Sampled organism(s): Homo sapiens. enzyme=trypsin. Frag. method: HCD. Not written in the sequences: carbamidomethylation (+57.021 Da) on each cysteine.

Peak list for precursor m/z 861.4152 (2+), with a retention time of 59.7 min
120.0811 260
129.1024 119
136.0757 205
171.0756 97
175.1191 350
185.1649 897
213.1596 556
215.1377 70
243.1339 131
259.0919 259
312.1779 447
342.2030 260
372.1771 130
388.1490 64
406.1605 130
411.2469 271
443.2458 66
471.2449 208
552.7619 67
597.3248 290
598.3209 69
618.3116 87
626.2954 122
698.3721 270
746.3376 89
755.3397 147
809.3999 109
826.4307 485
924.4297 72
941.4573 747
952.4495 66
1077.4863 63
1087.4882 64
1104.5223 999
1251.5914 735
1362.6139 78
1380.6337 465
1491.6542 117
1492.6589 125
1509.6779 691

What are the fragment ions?
175.1191	y1+ +R
312.1779	y2+ +H
411.2469	y3+ +V
597.3248	y4+ +W
698.3721	y5+ +T
826.4307	y6+ +Q
941.4573	y7+ +N(+0.98)
1104.5223	y8+ +Y
552.7619	y8++
1251.5914	y9+ +F
626.2954	y9++
1380.6337	y10+ +E
1509.6779	y11+ +E
755.3397	y11++
213.1596	b2+ +VI
342.2030	b3+ +E
471.2449	b4+ +E
618.3116	b5+ +F
809.3999	y6-NH3+
924.4297	y7-NH3+
1087.4882	y8-NH3+
1362.6139	y10-H2O+
1491.6542	y11-H2O+
1492.6589	y11-NH3+
746.3376	y11-H2O++
185.1649	a2+
215.1377	IE-CO internal
243.1339	IE internal
259.0919	EE internal
372.1771	IEE internal
388.1490	EEF-H2O internal
406.1605	EEF internal
120.0811	F immonium
136.0757	Y immonium

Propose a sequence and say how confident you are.
VIEEFYN(+0.98)QTWVHR
Est. probability: 98%
Other possibilities: none in contention

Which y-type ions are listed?
y1, y2, y3, y4, y5, y6, y7, y8, y9, y10 and y11.

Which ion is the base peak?
The ion y8+ accounts for m/z 1104.5223: the last 8 residues (YNQTWVHR), charge 1+.

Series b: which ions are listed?
b2, b3, b4 and b5.

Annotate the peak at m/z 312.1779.
For m/z 312.1779, the assignment is y2+: the last 2 residues (HR), charge 1+.